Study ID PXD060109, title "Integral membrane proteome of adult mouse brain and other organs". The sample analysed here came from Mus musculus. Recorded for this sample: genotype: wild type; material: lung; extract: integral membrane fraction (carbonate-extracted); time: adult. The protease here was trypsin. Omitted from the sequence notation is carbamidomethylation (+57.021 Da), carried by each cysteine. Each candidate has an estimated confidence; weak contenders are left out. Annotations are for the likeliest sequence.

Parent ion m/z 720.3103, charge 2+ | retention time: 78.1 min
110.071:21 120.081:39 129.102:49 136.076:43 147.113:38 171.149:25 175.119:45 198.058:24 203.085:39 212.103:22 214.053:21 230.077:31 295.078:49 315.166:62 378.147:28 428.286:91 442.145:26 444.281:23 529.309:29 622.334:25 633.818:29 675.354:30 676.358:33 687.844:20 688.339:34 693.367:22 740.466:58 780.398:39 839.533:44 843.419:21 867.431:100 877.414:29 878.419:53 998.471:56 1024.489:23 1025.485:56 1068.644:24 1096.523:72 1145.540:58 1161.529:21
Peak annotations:
175.12: y(1) +R
622.33: y(5)
693.37: y(6) +A
780.40: y(7) +S
867.43: y(8) +S
998.47: y(9) +M
1145.54: y(10) +F
295.08: b(2) +M(ox)M(ox)
442.15: b(3) +F
675.35: y(6)-H2O
378.15: b(3)-CH4SO
120.08: imm(F)
Call: M(ox)M(ox)FMSSATAFQR
Estimated probability: 99%
Chemical formula: C60H94N16O19S3 | Calculated monoisotopic mass: 1438.6043 Da | Explained intensity: 33% | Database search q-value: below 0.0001 | Organism: Mus musculus | Residues whose order the peaks leave open: T8-Q11
Another precursor seems to contribute: GDVTTQVALQPALK (2+), giving y(1) 147.11, y(4) 428.29, y(7) 740.47, y(8) 839.53, y(10) 1068.64